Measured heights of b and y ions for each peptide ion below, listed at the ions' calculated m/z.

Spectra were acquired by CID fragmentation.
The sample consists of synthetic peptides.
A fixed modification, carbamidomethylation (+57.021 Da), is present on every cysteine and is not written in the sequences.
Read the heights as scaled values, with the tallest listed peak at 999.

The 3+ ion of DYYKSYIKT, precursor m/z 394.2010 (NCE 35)
120.066 10 y1
248.160 10 y2
262.658 10 y4²⁺
279.098 120 b2
306.174 10 y5²⁺
329.148 10 b5²⁺
361.245 70 y3
370.221 60 y6²⁺
451.753 999 y7²⁺
524.308 10 y4
531.269 30 b8²⁺
533.284 10 y8²⁺
611.340 10 y5

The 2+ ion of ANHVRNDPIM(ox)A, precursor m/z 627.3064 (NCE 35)
186.087 10 b2
237.090 140 y2
323.146 60 b3
350.174 30 y3
404.196 30 b7²⁺
416.703 10 y7²⁺
422.215 90 b4
447.227 300 y4
452.723 100 b8²⁺
509.265 190 b9²⁺
534.766 430 y9²⁺
562.254 40 y5
578.316 210 b5
582.783 999 b10²⁺
591.788 90 y10²⁺
676.297 20 y6
692.359 50 b6
807.386 440 b7
832.398 170 y7
904.438 30 b8
931.467 90 y8
1017.522 350 b9
1068.526 20 y9

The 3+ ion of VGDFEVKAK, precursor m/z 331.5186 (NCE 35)
157.097 30 b2
223.160 130 y4²⁺
272.124 10 b3
346.245 10 y3
361.216 100 y6²⁺
419.193 250 b4
445.313 20 y4
447.240 999 y8²⁺
548.235 20 b5
574.356 20 y5

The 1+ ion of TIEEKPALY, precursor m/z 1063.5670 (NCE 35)
344.182 40 b3
463.255 100 y4
473.224 260 b4
591.350 120 y5
601.319 160 b5
698.372 40 b6
720.393 170 y6
769.409 100 b7
849.435 90 y7
882.493 999 b8

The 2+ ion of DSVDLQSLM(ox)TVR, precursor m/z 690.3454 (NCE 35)
274.187 89 y2
302.135 30 b3
375.235 403 y3
417.162 179 b4
482.268 15 y8²⁺
522.270 581 y4
530.246 343 b5
539.782 45 y9²⁺
589.316 209 y10²⁺
632.832 60 y11²⁺
635.354 313 y5
658.304 626 b6
722.387 999 y6
745.336 149 b7
850.445 745 y7
858.420 194 b8
963.529 224 y8
1005.456 224 b9
1078.556 283 y9
1106.503 89 b10
1205.572 224 b11

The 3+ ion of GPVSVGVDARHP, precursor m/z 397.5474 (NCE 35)
116.071 20 y1
127.068 100 y2²⁺
155.081 170 b2
240.638 250 y4²⁺
253.130 10 y2
254.150 130 b3
298.151 40 y5²⁺
341.182 70 b4
347.685 60 y6²⁺
376.196 360 y7²⁺
425.730 250 y8²⁺
440.250 30 b5
469.246 999 y9²⁺
469.756 589 b10²⁺
480.268 60 y4
497.272 40 b6
518.780 869 y10²⁺
538.286 100 b11²⁺
567.307 370 y11²⁺
595.295 40 y5
596.340 20 b7
694.363 10 y6
711.367 50 b8
751.385 20 y7

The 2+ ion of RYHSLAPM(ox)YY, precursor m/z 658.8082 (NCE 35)
320.172 20 b2
345.145 50 y2
364.696 20 b6²⁺
413.222 30 b7²⁺
457.231 70 b3
486.740 390 b8²⁺
492.180 30 y3
544.263 50 b4
568.271 340 b9²⁺
589.233 749 y4
728.384 999 b6
825.437 20 b7
860.386 30 y7
972.472 100 b8
997.445 20 y8

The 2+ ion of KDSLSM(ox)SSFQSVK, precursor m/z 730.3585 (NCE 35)
244.129 242 b2
246.181 91 y2
331.161 121 b3
333.213 363 y3
391.706 61 y7²⁺
426.692 121 b8²⁺
444.245 242 b4
461.272 151 y4
500.226 61 b9²⁺
508.740 61 y9²⁺
531.277 121 b5
564.255 61 b10²⁺
565.282 61 y10²⁺
607.772 151 b11²⁺
608.340 212 y5
657.306 121 b12²⁺
666.311 303 y12²⁺
678.313 151 b6
695.372 515 y6
765.345 151 b7
782.404 515 y7
852.377 121 b8
929.440 333 y8
999.445 242 b9
1016.472 999 y9
1127.504 303 b10
1129.556 182 y10
1214.536 212 b11
1216.588 666 y11
1313.604 454 b12
1331.615 696 y12

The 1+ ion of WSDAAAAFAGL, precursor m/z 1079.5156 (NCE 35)
389.146 20 b3
407.229 10 y4
460.183 20 b4
531.220 40 b5
549.303 40 y6
602.257 90 b6
620.340 20 y7
673.294 280 b7
691.377 30 y8
806.404 40 y9
820.362 679 b8
891.400 999 b9
893.436 20 y10
948.421 370 b10

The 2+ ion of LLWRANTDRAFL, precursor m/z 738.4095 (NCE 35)
279.170 20 y2
506.309 500 y4
532.286 20 y9²⁺
563.809 230 b9²⁺
569.356 90 b4
599.328 70 b10²⁺
621.336 40 y5
625.325 40 y10²⁺
640.393 20 b5
672.862 200 b11²⁺
681.867 999 y11²⁺
722.383 50 y6
754.436 30 b6
836.426 60 y7
855.484 20 b7
907.463 190 y8
970.510 559 b8

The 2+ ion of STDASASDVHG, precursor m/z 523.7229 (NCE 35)
189.087 40 b2
213.098 30 y2
257.616 20 y5²⁺
304.114 70 b3
312.167 50 y3
372.170 20 y8²⁺
375.151 180 b4
427.194 130 y4
429.683 70 y9²⁺
462.183 160 b5
480.207 100 y10²⁺
486.207 350 b10²⁺
514.226 999 y5
533.220 40 b6
585.263 260 y6
620.252 50 b7
672.295 430 y7
735.279 40 b8
743.332 120 y8
834.348 20 b9
858.359 250 y9

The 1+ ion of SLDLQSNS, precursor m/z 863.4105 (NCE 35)
307.125 10 y3
316.150 370 b3
429.234 280 b4
435.183 380 y4
548.267 170 y5
557.293 999 b5
644.325 789 b6
663.294 260 y6
758.368 759 b7
776.378 10 y7

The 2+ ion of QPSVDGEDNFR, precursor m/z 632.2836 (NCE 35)
322.187 130 y2
369.164 10 y6²⁺
426.678 20 y7²⁺
436.230 120 y3
476.212 40 y8²⁺
519.728 150 y9²⁺
527.246 20 b5
551.257 330 y4
568.254 40 y10²⁺
680.300 80 y5
737.321 609 y6
828.337 20 b8
852.348 999 y7
951.417 60 y8
1038.449 60 y9
1089.448 20 b10

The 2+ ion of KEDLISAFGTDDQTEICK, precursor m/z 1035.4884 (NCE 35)
307.143 80 y2
373.172 90 b3
420.228 150 y3
481.253 10 b9²⁺
486.256 50 b4
531.777 30 b10²⁺
549.270 60 y4
555.243 40 y9²⁺
589.290 30 b11²⁺
599.340 310 b5
646.804 50 b12²⁺
650.318 110 y5
657.288 20 y11²⁺
686.372 110 b6
692.806 20 y12²⁺
710.833 70 b13²⁺
736.322 60 y13²⁺
757.409 260 b7
761.357 200 b14²⁺
778.376 250 y6
792.864 90 y14²⁺
825.878 70 b15²⁺
849.406 20 y15²⁺
882.420 50 b16²⁺
893.403 440 y7
904.477 519 b8
906.920 80 y16²⁺
961.499 190 b9
962.436 140 b17²⁺
971.441 490 y17²⁺
1008.430 250 y8
1062.547 140 b10
1109.478 210 y9
1166.499 829 y10
1177.573 300 b11
1292.600 350 b12
1313.568 659 y11
1384.605 430 y12
1420.659 100 b13
1471.637 999 y13
1521.707 60 b14
1584.721 130 y14
1650.749 150 b15
1697.805 120 y15
1763.833 240 b16
1812.832 40 y16
1923.864 50 b17
1941.875 20 y17